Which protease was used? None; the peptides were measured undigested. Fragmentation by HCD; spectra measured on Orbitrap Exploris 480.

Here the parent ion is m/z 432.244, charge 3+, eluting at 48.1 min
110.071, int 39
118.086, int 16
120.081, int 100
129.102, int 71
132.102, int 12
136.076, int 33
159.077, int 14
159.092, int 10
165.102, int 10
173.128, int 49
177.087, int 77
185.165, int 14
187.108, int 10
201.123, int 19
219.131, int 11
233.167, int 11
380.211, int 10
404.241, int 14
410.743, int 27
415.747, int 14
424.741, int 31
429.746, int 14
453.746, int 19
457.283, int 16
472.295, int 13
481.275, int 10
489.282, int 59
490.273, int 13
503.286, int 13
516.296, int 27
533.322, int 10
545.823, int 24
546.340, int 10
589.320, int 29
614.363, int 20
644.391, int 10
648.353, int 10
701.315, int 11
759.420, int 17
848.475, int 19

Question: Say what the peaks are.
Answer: immonium F 120.081; y2-H2O 159.077; y2 177.087; b6++ 380.211; b7++ 429.746; b8++ 503.286; b4 516.296; b5 644.391; b6 759.420

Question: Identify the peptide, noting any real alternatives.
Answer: {"M(+15.99)RLVKDVFISA": 0.99}

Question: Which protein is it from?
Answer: Proteasome subunit beta type-1 (PSMB1, P20618, Homo sapiens), residues 200 to 210.

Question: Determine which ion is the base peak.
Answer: That peak, m/z 120.081, is immonium F: the immonium ion of phenylalanine.